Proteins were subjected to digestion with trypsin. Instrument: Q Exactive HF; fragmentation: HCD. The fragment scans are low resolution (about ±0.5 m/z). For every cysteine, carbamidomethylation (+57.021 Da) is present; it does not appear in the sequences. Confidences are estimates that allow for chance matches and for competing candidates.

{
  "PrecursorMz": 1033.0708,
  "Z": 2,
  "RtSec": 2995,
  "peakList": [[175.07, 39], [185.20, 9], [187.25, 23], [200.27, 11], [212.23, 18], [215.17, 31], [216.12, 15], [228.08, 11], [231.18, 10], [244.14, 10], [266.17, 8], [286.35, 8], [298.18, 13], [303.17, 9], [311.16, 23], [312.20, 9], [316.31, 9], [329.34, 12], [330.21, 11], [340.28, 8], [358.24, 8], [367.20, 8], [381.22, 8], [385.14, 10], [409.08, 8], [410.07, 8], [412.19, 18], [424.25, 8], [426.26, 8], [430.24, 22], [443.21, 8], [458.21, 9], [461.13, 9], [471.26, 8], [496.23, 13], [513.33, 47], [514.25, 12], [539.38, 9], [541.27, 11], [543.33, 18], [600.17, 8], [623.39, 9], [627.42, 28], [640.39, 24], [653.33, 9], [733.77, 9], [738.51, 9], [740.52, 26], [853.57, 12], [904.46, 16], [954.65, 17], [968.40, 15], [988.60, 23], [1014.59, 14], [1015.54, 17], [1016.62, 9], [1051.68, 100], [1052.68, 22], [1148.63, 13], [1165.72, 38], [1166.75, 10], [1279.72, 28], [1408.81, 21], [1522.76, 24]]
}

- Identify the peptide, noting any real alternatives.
  TLTNINENNPTLLNPIKR, 0.99

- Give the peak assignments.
  175.07	y(1)
187.25	a(2)
215.17	b(2)
298.18	b(3)-H2O
303.17	y(2)
316.31	b(3)
412.19	b(4)-H2O
430.24	b(4)
513.33	y(4)
514.25	y(4) M+1
543.33	b(5)
627.42	y(5)
640.39	b(6)-NH3
740.52	y(6)
853.57	y(7)
954.65	y(8)
1014.59	b(9)
1051.68	y(9)
1052.68	y(9) M+1
1165.72	y(10)
1166.75	y(10) M+1
1279.72	y(11)
1408.81	y(12)
1522.76	y(13)

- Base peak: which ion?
  m/z 1051.68 is identified as y(9), representing the last 9 residues (PTLLNPIKR), charge 1+.

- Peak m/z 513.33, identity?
  m/z 513.33, ion y(4), the last 4 residues (PIKR), charge 1+.

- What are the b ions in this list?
  b2, b3, b4, b5 and b9.